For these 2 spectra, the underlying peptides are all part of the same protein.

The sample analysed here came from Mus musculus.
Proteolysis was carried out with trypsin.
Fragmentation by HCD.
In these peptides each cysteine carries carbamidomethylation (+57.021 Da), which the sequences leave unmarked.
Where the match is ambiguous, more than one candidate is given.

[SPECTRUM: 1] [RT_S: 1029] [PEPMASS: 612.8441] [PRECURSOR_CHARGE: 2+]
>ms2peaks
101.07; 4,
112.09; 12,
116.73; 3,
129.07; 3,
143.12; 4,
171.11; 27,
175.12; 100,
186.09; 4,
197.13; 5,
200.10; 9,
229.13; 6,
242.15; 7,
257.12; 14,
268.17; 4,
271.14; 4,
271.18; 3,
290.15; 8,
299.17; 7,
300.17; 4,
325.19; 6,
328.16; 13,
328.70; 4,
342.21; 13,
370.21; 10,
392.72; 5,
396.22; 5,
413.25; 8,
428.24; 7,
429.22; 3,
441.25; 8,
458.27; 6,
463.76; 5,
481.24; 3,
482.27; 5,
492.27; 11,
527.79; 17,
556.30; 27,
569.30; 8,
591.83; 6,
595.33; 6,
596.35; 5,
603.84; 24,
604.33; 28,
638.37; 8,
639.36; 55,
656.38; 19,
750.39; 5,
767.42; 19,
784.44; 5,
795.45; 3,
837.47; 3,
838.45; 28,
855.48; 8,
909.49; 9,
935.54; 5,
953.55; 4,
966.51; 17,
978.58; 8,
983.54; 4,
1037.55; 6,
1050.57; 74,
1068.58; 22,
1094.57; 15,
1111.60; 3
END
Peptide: LGAGAAQPLRDR (very strong, 99%)
Peaks accounted for:
101.07 → imm Q
112.09 → imm R-NH3
129.07 → internal-GA
143.12 → a(2)
171.11 → b(2)
175.12 → y(1)
186.09 → internal-GAG
200.10 → internal-AQ
242.15 → b(3)
257.12 → internal-GAGA
271.14 → internal-AAQ
271.18 → a(4)
290.15 → y(2)
299.17 → b(4)
328.16 → internal-GAAQ
342.21 → a(5)
370.21 → b(5)
392.72 → y(6)++
413.25 → a(6)
428.24 → y(7)++
429.22 → y(3)-NH3
441.25 → b(6)
463.76 → y(8)++
482.27 → internal-PLRD
492.27 → y(9)++
527.79 → y(10)++
556.30 → y(11)++
569.30 → b(7)
603.84 → p-H2O++
604.33 → p-NH3++
638.37 → y(5)-H2O
639.36 → y(5)-NH3
656.38 → y(5)
767.42 → y(6)-NH3
784.44 → y(6)
837.47 → y(7)-H2O
838.45 → y(7)-NH3
855.48 → y(7)
909.49 → y(8)-NH3
935.54 → b(10)
966.51 → y(9)-NH3
983.54 → y(9)
1037.55 → y(10)-NH3
1050.57 → b(11)
1094.57 → y(11)-NH3
1111.60 → y(11)

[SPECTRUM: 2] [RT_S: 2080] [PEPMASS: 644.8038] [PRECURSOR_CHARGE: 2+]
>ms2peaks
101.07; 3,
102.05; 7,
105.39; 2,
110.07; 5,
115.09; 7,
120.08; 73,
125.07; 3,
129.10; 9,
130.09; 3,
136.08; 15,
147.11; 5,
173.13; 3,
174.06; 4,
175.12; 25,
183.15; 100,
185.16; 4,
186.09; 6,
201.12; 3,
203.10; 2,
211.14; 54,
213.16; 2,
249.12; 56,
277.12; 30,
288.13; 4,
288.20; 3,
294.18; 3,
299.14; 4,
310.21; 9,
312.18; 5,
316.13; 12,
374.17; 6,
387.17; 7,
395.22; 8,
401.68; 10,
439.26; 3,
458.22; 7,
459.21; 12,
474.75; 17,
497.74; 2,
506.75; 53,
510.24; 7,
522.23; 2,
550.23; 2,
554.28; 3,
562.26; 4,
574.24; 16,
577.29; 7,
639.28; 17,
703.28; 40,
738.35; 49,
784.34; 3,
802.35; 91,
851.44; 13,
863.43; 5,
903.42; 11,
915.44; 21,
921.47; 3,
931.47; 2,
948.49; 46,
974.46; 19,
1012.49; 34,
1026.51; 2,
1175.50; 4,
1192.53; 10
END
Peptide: FEPIVEDM[Oxidation]HR (very strong, 99%)
Peaks accounted for:
102.05 → imm E
110.07 → imm H
120.08 → imm F
175.12 → y(1)
183.15 → internal-PI-CO
185.16 → internal-IV-CO
211.14 → internal-PI
213.16 → internal-IV
249.12 → a(2)
277.12 → b(2)
310.21 → internal-PIV
312.18 → y(2)
374.17 → b(3)
395.22 → y(3)-CH4SO
401.68 → y(6)++
439.26 → internal-EPIV
458.22 → y(7)++
459.21 → y(3)
474.75 → y(8)-CH4SO++
497.74 → y(8)-H2O++
506.75 → y(8)++
510.24 → y(4)-CH4SO
554.28 → internal-PIVED
562.26 → y(9)-H2O++
574.24 → y(4)
639.28 → y(5)-CH4SO
703.28 → y(5)
738.35 → y(6)-CH4SO
784.34 → y(6)-H2O
802.35 → y(6)
851.44 → y(7)-CH4SO
915.44 → y(7)
948.49 → y(8)-CH4SO
1012.49 → y(8)

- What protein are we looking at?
  Apolipoprotein E (Apoe, P08226).

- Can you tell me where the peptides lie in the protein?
  LGAGAAQPLRDR (205-216), FEPIVEDMHR (275-284).

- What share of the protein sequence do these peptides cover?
  Sequence coverage is 7% (22 of 311 residues).